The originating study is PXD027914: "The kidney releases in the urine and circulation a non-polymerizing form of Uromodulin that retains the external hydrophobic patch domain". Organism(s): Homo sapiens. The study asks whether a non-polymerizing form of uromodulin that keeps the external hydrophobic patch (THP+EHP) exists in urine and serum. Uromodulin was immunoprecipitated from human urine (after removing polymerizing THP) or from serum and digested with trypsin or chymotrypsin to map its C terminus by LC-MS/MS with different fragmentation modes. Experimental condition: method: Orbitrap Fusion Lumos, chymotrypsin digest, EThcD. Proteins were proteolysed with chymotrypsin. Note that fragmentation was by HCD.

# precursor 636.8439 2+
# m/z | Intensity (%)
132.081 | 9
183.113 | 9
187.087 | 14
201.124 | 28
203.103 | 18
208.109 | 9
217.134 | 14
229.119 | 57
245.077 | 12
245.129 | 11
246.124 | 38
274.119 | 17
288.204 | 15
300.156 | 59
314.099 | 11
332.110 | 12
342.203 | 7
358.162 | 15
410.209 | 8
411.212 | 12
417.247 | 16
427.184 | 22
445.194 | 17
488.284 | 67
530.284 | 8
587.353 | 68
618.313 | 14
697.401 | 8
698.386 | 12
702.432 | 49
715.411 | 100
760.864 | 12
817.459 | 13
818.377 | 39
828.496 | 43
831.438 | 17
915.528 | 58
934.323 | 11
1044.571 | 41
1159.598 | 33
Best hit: LDESLQVAERL (prob. 99%)
Mods: none | Matched intensity: 68% | Source protein: Clusterin (CLU, P10909) | Location: 327-337 | Protein's organism: Homo sapiens | Observed mass: 1271.673 Da | Termini: one end was not made by the enzyme | Stretches of unproven order: R10-L11
Fragment ions: y2 = 288.204 | y3 = 417.247 | y4 = 488.284 | y5 = 587.353 | y6 = 715.411 | y7 = 828.496 | y8 = 915.528 | y9 = 1044.571 | y10 = 1159.598 | b2 = 229.119 | b3 = 358.162 | b4 = 445.194 | y6-H2O = 697.401 | y6-NH3 = 698.386 | b4-H2O = 427.184 | a2 = 201.124 | internal DE = 245.077 | internal VAE = 300.156 | internal DES-H2O = 314.099 | internal DES = 332.110